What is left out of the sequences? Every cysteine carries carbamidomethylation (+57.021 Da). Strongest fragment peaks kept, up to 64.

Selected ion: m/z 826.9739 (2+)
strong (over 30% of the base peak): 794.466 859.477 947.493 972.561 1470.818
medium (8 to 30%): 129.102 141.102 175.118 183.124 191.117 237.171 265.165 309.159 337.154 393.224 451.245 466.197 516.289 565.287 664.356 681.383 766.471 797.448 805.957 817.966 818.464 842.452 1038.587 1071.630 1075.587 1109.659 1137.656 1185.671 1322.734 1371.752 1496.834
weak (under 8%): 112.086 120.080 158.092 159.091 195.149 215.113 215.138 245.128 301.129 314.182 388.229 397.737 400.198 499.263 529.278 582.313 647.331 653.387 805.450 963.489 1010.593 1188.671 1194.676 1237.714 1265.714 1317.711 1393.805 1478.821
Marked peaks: [(175.118, "y1 +R"), (388.229, "y4 +GVG"), (516.289, "y6 +GA"), (859.477, "y9 +PFV"), (972.561, "y10 +I"), (1071.630, "y11 +V"), (1185.671, "y12 +N"), (1371.752, "y13 +W"), (1470.818, "y14 +V"), (183.124, "b1 +[Delta:H(2)C(2)]-R"), (582.313, "b4 +VWN"), (681.383, "b5 +V"), (794.466, "b6 +I"), (1038.587, "b8 +PF"), (1137.656, "b9 +V"), (1194.676, "b10 +G"), (1265.714, "b11 +A"), (1322.734, "b12 +G"), (1478.821, "b14 +VG"), (158.092, "y1-NH3"), (215.113, "y2-NH3"), (314.182, "y3-NH3"), (499.263, "y6-NH3"), (842.452, "y9-NH3"), (265.165, "b2-NH3"), (451.245, "b3-NH3"), (565.287, "b4-NH3"), (664.356, "b5-NH3"), (653.387, "a5"), (766.471, "a6"), (1010.593, "a8"), (1109.659, "a9"), (1237.714, "a11"), (817.966, "precursor-H2O++"), (818.464, "precursor-NH3++"), (245.128, "internal PF"), (301.129, "internal WN"), (400.198, "internal VWN"), (529.278, "internal PFVGAG"), (112.086, "imm R-NH3"), (120.080, "imm F"), (159.091, "imm W")]
Peptide: [Delta:H(2)C(2)]-RVWNVIPFVGAGVGR (0.90)
Intensity explained: 69% | Bonds covered: 12 of 14 | Neutral mass: 1651.933 Da

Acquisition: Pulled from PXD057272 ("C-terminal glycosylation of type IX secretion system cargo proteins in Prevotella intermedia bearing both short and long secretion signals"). Sample from Prevotella intermedia ATCC 25611 = DSM 20706. Digestion was done with trypsin. Source instrument: Orbitrap Fusion Lumos.